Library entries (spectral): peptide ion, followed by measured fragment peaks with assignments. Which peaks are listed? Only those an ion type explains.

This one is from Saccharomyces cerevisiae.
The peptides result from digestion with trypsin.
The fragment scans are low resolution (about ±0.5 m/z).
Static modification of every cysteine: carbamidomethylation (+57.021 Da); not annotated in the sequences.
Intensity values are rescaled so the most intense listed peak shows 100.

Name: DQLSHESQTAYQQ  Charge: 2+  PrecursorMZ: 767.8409
1. 244.13|24 "b2"
2. 257.17|24 "y2-H2O"
3. 258.15|55 "y2-NH3"
4. 275.18|71 "y2"
5. 421.21|100 "y3-NH3"
6. 438.23|51 "y3"
7. 492.24|16 "y4-NH3"
8. 509.28|54 "y4"
9. 581.30|22 "b5"
10. 610.32|51 "y5"
11. 630.82|63 "b11++"
12. 646.34|24 "y11++"
13. 710.35|80 "b6"
14. 711.35|16 "b6 isotope"
15. 720.41|19 "y6-H2O"
16. 907.43|38 "b8-H2O"
17. 925.44|64 "b8"
18. 1026.49|56 "b9"
19. 1079.59|21 "b10-H2O"
20. 1097.53|32 "b10"
21. 1260.59|30 "b11"
Reliability: 99%

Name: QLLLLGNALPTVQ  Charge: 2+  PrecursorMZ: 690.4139
1. 229.16|11 "y2-NH3"
2. 246.19|16 "y2"
3. 337.27|6 "b3-H2O"
4. 347.24|8 "y3"
5. 355.28|51 "b3"
6. 356.28|7 "b3 isotope"
7. 426.28|11 "y4-H2O"
8. 440.36|9 "a4"
9. 444.29|100 "y4"
10. 445.27|5 "y4 isotope"
11. 451.33|14 "b4-NH3"
12. 468.36|10 "b4"
13. 540.36|6 "y5-NH3"
14. 553.45|10 "a5"
15. 581.44|7 "b5"
16. 638.46|5 "b6"
17. 752.50|8 "b7"
18. 805.53|16 "b8-H2O"
19. 806.51|18 "b8-NH3"
20. 807.52|5 "b8-NH3 isotope"
21. 823.54|27 "b8"
22. 824.55|5 "b8 isotope"
23. 908.63|17 "a9"
24. 918.61|4 "b9-H2O"
25. 919.59|8 "b9-NH3"
26. 936.62|14 "b9"
27. 937.63|10 "b9 isotope"
28. 1120.73|5 "y11-H2O"
Reliability: 99%

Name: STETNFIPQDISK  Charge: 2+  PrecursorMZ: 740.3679
1. 217.18|3 "y2-NH3"
2. 290.18|2 "a3"
3. 300.16|3 "b3-H2O"
4. 318.17|4 "b3"
5. 419.11|2 "b4"
6. 462.30|4 "y4"
7. 515.25|6 "b5-H2O"
8. 533.26|4 "b5"
9. 662.31|10 "b6-H2O"
10. 669.36|2 "y6-H2O"
11. 680.33|16 "b6"
12. 681.33|8 "b6 isotope"
13. 687.40|100 "y6"
14. 688.40|36 "y6 isotope"
15. 775.40|9 "b7-H2O"
16. 793.41|8 "b7"
17. 800.49|21 "y7"
18. 801.49|2 "y7 isotope"
19. 947.55|14 "y8"
20. 948.55|7 "y8 isotope"
21. 1061.60|4 "y9"
22. 1062.60|3 "y9 isotope"
23. 1162.65|4 "y10"
Reliability: 99%

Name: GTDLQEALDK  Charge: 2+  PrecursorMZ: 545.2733
1. 256.14|21 "b3-H2O"
2. 262.18|10 "y2"
3. 274.15|25 "b3"
4. 357.22|4 "y3-H2O"
5. 359.23|16 "a4"
6. 375.27|17 "y3"
7. 376.27|2 "y3 isotope"
8. 387.23|10 "b4"
9. 388.23|3 "b4 isotope"
10. 408.77|8 "y7++"
11. 429.24|2 "y4-NH3"
12. 446.30|24 "y4"
13. 447.30|9 "y4 isotope"
14. 497.27|5 "b5-H2O"
15. 515.28|7 "b5"
16. 536.31|34 "p-H2O++"
17. 557.31|20 "y5-H2O"
18. 575.34|66 "y5"
19. 576.34|27 "y5 isotope"
20. 644.32|5 "b6"
21. 685.39|13 "y6-H2O"
22. 686.37|29 "y6-NH3"
23. 687.37|14 "y6-NH3 isotope"
24. 697.35|4 "b7-H2O"
25. 703.40|100 "y6"
26. 704.40|40 "y6 isotope"
27. 715.36|6 "b7"
28. 810.44|2 "b8-H2O"
29. 816.48|37 "y7"
30. 817.48|21 "y7 isotope"
31. 828.45|2 "b8"
32. 913.50|3 "y8-H2O"
33. 914.49|6 "y8-NH3"
34. 931.51|41 "y8"
35. 932.51|24 "y8 isotope"
Reliability: 99%